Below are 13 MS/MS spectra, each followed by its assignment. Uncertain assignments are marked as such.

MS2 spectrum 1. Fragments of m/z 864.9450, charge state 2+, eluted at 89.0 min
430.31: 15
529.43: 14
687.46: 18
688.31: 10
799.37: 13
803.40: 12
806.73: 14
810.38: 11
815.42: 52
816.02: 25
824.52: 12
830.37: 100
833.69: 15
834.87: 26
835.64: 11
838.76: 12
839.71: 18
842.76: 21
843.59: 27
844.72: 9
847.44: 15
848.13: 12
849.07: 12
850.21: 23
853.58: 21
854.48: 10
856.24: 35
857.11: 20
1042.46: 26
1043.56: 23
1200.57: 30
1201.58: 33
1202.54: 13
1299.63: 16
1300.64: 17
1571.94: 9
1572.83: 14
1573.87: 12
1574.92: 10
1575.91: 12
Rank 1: (tmt)-SLVGTPYYMSPER (45%); anything else (55%)
Fragment assignments: 430.31 b2, 529.43 b3, 687.46 b5, 688.31 b5 isotope, 856.24 parent-H2O 2+, 1042.46 y8, 1200.57 y10, 1299.63 y11

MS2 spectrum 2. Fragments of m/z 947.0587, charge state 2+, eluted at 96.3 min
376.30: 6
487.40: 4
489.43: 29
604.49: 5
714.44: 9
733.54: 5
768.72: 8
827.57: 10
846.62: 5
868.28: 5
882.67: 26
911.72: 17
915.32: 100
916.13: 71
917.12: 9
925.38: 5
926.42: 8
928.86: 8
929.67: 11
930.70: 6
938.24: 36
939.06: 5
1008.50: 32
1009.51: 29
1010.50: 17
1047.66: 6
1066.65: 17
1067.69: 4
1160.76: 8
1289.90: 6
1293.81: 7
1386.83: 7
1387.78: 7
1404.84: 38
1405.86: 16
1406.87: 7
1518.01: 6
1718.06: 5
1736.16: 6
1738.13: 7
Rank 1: EK(tmt)LNIGYIEDLK(tmt) (99%)
Theoretical neutral mass: 1892.1025 Da
Organism: Homo sapiens
Residues whose order the peaks leave open: G6-Y7
Fragment assignments: 376.30 y1, 487.40 b2, 489.43 y2, 604.49 y3, 714.44 b4, 733.54 y4, 827.57 b5, 846.62 y5, 882.67 y11 2+, 938.24 parent-H2O 2+, 1047.66 b7, 1066.65 y7, 1067.69 y7 isotope, 1160.76 b8, 1289.90 b9, 1293.81 y9, 1386.83 b10-H2O, 1404.84 b10, 1405.86 b10 isotope, 1518.01 b11

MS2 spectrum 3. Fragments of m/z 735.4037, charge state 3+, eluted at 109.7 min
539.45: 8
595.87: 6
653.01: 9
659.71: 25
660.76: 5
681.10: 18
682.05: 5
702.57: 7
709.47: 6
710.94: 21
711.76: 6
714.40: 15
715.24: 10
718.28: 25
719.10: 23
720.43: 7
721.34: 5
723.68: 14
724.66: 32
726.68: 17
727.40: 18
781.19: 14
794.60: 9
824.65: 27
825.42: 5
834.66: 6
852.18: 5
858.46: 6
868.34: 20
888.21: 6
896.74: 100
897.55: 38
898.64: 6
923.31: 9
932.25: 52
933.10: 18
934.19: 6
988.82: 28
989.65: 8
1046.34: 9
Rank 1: IDLAGSSLSGILDK(tmt)DLSDR (99%)
Theoretical neutral mass: 2203.1899 Da
Organism: Homo sapiens
Residues whose order the peaks leave open: G10-I11, L12-R19
Fragment assignments: 595.87 y8 2+, 659.71 y17 3+, 681.10 y10 2+, 724.66 y11 2+, 781.19 y12 2+, 824.65 y13 2+, 868.34 y14 2+, 896.74 y15 2+, 932.25 y16 2+, 988.82 y17 2+, 1046.34 y18 2+

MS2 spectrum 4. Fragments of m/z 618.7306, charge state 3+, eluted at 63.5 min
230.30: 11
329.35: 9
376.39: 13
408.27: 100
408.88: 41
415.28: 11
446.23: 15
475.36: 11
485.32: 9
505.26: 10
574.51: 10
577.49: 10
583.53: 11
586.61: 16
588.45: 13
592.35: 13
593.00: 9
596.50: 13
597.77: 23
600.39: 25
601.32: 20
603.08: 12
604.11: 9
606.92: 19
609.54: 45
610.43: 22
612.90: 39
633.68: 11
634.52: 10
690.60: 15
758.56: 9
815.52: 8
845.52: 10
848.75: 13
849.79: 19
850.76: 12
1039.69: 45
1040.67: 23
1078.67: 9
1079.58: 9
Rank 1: (tmt)-K(tmt)LN(deam)GHSGLIVK(tmt) (98%)
Theoretical neutral mass: 1853.1707 Da
Organism: Homo sapiens
Residues whose order the peaks leave open: K1-N3, G4-H5
Fragment assignments: 376.39 y1, 408.27 b3 2+, 475.36 y2, 505.26 b5 2+, 577.49 b7 2+, 588.45 y3, 612.90 parent-H2O 3+, 690.60 b9 2+, 758.56 y5, 815.52 b3, 845.52 y6, 1039.69 y8, 1040.67 y8 isotope, 1078.67 b6-H2O

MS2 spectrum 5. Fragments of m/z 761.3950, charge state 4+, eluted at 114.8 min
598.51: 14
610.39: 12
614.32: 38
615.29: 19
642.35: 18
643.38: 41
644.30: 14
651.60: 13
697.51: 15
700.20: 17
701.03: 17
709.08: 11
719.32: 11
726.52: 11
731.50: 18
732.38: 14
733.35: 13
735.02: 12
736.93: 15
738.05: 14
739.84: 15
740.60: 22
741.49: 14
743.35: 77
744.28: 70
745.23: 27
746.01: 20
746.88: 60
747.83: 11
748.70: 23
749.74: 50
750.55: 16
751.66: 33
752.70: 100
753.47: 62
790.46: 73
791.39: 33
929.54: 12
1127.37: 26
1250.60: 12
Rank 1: (tmt)-DQAVFPQN(deam)GLVVSSVDVQSVEPVDQR (55%); anything else (45%)
Fragment assignments: 614.32 y5, 615.29 y5 isotope, 643.38 b4, 644.30 b4 isotope, 743.35 y6, 790.46 b5, 791.39 b5 isotope, 929.54 y8, 1127.37 y21 2+, 1250.60 y23 2+

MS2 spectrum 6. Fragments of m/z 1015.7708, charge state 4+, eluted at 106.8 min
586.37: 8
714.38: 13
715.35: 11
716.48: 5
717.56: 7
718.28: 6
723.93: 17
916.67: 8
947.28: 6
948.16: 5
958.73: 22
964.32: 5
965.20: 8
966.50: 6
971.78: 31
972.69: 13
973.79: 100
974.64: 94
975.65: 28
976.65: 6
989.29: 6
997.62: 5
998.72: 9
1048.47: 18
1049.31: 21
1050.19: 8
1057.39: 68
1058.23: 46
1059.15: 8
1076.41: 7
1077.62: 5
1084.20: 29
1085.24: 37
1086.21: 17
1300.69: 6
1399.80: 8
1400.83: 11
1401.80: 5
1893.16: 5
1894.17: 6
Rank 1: (tmt)-EYSK(tmt)TETEAPWVVEGSRPPEGWPPRGEVEFR (25%); (tmt)-HQEGRYHYEPHSVHGVHGPPALSGSPVISDISLIR via the M+2 peak (20%); anything else (55%)
The evidence is split between these peptides.
Fragment assignments (top candidate): 718.28 y6-H2O, 966.50 b4, 989.29 y8, 998.72 y26 3+

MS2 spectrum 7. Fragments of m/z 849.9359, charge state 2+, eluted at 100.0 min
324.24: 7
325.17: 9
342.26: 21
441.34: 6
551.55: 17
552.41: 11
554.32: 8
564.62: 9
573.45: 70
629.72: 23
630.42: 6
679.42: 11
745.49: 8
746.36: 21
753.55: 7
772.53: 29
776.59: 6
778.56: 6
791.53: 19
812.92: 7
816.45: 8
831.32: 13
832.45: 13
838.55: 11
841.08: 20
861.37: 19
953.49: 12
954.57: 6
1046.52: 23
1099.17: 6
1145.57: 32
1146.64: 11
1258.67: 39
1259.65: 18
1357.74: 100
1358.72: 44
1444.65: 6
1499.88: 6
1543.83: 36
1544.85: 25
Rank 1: (tmt)-NLSSDDANVLVWH (99%)
Theoretical neutral mass: 1697.8576 Da
Organism: Homo sapiens
Peptide ends: one end was not made by the enzyme
Residues whose order the peaks leave open: N1-D5, A7-N8
Fragment assignments: 324.24 y2-H2O, 325.17 y2-NH3, 342.26 y2, 441.34 y3, 554.32 y4, 746.36 b5, 838.55 y7, 841.08 parent-H2O 2+, 861.37 b6, 953.49 y8, 954.57 y8 isotope, 1046.52 b8, 1145.57 b9, 1146.64 b9 isotope, 1258.67 b10, 1259.65 b10 isotope, 1357.74 b11, 1358.72 b11 isotope, 1543.83 b12, 1544.85 b12 isotope

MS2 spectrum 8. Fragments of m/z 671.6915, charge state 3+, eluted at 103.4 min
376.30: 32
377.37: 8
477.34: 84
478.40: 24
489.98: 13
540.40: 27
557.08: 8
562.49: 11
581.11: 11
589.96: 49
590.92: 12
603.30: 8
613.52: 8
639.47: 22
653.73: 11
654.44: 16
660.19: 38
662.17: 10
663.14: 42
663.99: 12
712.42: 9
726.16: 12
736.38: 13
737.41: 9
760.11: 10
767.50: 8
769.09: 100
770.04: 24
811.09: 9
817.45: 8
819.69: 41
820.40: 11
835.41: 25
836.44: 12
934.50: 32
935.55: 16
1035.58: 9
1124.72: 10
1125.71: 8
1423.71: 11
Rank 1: STGFETLVVTSEDGITK(tmt) (99%)
Theoretical neutral mass: 2012.0517 Da
Organism: Homo sapiens
Residues whose order the peaks leave open: S1-F4, E5-L7, S11-G14
Fragment assignments: 376.30 y1, 377.37 y1 isotope, 477.34 y2, 478.40 y2 isotope, 489.98 y7 2+, 540.40 y8 2+, 589.96 y9 2+, 639.47 y10 2+, 712.42 b14 2+, 736.38 b7, 760.11 b15-H2O 2+, 769.09 b15 2+, 811.09 y13 2+, 817.45 b8-H2O, 819.69 b16 2+, 835.41 b8, 836.44 b8 isotope, 934.50 b9, 935.55 b9 isotope, 1035.58 b10, 1423.71 b14

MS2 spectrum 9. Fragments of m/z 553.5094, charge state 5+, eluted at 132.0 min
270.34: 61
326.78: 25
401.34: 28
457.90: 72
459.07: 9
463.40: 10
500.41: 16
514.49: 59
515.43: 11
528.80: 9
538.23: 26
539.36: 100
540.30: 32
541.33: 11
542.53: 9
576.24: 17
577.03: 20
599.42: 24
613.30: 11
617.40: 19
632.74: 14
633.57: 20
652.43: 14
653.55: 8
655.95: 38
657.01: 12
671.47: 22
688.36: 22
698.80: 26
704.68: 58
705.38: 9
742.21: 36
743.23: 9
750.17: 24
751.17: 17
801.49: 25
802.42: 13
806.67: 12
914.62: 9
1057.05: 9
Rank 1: (tmt)-SLEELILDNNQLGDDLVLPGLPR via the M+1 peak (90%)
Theoretical neutral mass: 2761.5065 Da
Organism: Homo sapiens
Residues whose order the peaks leave open: S1-E4, D8-Q11, G13-V17, P19-R23
Fragment assignments: 270.34 y5 2+, 326.78 y6 2+, 457.90 b6 2+, 514.49 b7 2+, 539.36 y5, 540.30 y5 isotope, 576.24 y11 2+, 632.74 y12 2+, 652.43 y6, 688.36 b4, 750.17 b11 2+, 801.49 b5, 802.42 b5 isotope, 806.67 b12 2+, 914.62 b6

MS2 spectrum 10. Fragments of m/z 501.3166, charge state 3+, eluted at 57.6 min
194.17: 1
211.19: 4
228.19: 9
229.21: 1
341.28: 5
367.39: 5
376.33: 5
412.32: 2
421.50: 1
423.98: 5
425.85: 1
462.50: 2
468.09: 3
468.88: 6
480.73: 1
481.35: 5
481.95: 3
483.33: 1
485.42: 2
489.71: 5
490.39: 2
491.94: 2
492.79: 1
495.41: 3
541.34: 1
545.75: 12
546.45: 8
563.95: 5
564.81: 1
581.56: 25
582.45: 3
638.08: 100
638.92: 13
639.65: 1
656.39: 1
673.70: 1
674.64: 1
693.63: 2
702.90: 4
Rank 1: VQLAEDLK(tmt)K(tmt) (99%)
Theoretical neutral mass: 1500.9281 Da
Organism: Homo sapiens
Residues whose order the peaks leave open: V1-Q2
Fragment assignments: 211.19 b2-NH3, 228.19 b2, 341.28 b3, 367.39 y2 2+, 376.33 y1, 412.32 b4, 423.98 y3 2+, 481.35 y4 2+, 545.75 y5 2+, 563.95 b8 2+, 581.56 y6 2+, 638.08 y7 2+

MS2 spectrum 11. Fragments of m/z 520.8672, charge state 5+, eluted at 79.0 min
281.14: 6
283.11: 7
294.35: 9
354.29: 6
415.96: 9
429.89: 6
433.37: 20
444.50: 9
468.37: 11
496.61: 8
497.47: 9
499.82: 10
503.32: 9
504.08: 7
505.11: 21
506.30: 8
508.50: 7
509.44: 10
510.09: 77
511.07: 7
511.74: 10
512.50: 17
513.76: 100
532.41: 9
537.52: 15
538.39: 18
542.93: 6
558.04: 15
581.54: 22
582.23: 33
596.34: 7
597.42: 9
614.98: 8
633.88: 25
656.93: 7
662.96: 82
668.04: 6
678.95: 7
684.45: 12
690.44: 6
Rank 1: (tmt)-HTFSGVASVESSSGEAFHVGK(tmt) with a sodium ion in place of a proton (+21.982 Da) (unlocalised) (90%)
Organism: Bos taurus
Fragment assignments: 429.89 b6 2+, 433.37 y2, 444.50 y6 2+, 468.37 b2, 532.41 y3, 537.52 y8 2+, 597.42 b3-H2O, 633.88 b10 2+ or y17 3+, 662.96 y18 3+, 668.04 y11 2+, 684.45 b4-H2O

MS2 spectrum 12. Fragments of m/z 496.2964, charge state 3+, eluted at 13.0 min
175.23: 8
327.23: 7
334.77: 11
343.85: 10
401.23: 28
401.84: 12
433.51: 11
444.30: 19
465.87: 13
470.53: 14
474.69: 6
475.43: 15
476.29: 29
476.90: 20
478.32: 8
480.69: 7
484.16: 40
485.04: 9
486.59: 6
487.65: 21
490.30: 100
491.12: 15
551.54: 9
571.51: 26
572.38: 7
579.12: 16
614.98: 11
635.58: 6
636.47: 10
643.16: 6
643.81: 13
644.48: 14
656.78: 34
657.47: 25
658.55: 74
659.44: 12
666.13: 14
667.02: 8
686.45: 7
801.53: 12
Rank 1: (tmt)-VK(tmt)DEPQ(deam)RR (85%); anything else (15%)
Theoretical neutral mass: 1485.8669 Da
Residues whose order the peaks leave open: V1-E4, P5-Q6
Fragment assignments: 175.23 y1, 343.85 y5 2+ or b2 2+, 401.23 y6 2+ or b3 2+, 465.87 b4 2+, 490.30 parent-H2O 3+, 579.12 b6 2+, 656.78 b7 2+, 658.55 a2, 801.53 b3 or y6

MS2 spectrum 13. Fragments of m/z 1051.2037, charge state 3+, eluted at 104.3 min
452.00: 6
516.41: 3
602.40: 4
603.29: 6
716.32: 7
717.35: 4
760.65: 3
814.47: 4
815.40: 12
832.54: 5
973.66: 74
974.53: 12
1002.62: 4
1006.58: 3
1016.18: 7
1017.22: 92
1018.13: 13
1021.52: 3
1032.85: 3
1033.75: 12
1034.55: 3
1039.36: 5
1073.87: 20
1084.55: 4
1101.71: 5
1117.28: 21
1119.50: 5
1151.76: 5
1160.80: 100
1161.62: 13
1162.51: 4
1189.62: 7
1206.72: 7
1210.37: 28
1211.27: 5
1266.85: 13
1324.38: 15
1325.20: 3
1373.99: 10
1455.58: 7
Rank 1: QNYVDLVSSLSPSLESSSQVEPGTDRK(tmt) (99%)
Theoretical neutral mass: 3150.5884 Da
Organism: Homo sapiens
Residues whose order the peaks leave open: Q1-N2, P12-E15, S16-V20, P22-K27
Fragment assignments: 452.00 y6 2+, 516.41 y7 2+, 602.40 b5-H2O, 603.29 b5-NH3, 760.65 y12 2+, 814.47 b7-H2O, 815.40 b7-NH3, 832.54 b7, 973.66 y16 2+, 1006.58 b9, 1017.22 y17 2+, 1073.87 y18 2+, 1101.71 b10-H2O, 1117.28 y19 2+, 1119.50 b10, 1151.76 y20-H2O 2+, 1160.80 y20 2+, 1189.62 b11-NH3, 1206.72 b11, 1210.37 y21 2+, 1266.85 y22 2+, 1324.38 y23 2+, 1373.99 y24 2+, 1455.58 y25 2+

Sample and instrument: Sample species: Homo sapiens. GFP-trap pulldowns from stably transduced cells; on-bead reduction, alkylation, trypsin digestion; TMT 10plex/TMTpro16 labelling, pooling, high-pH RP fractionation; nano-LC Orbitrap Fusion SPS-MS3 data-dependent acquisition; Proteome Discoverer quantification. Sample details: material: GFP-trap pulldown from cultured cells; treatment: GFP-trap pull-down; method: TMT 10plex, high-pH fractionated, SPS-MS3, Proteome Discoverer result file. The proteins had been digested by trypsin. Fragmentation | CID. Fragments were measured at unit resolution, so match them within 0.5 m/z.